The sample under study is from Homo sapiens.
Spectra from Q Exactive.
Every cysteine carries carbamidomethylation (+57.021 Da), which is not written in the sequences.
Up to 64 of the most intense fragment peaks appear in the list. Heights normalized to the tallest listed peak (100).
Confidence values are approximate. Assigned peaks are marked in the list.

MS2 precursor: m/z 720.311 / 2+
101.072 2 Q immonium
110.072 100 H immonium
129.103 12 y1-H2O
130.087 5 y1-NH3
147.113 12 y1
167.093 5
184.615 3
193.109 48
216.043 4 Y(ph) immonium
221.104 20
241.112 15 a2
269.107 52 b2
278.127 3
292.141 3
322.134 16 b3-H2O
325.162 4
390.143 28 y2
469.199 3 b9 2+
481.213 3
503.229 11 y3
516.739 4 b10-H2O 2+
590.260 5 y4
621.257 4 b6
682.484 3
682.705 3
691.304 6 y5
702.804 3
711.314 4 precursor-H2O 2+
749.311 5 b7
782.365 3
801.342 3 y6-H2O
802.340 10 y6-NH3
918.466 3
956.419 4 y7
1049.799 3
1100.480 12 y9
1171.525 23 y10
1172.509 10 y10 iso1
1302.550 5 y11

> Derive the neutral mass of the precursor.
In daltons, 1438.607, from (m/z − 1.00728) × 2.

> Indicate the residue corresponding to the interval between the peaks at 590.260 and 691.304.
It works out to 101.044, which fits threonine (T) (residue mass 101.048).

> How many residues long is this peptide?
12 residues long.

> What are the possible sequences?
HMASGHQTSLY[Phospho]K 99%

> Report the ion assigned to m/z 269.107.
m/z 269.107 is assigned as b2, that is, the first 2 residues (HM), charge 1+.

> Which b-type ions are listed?
b2, b6, b7 and b9.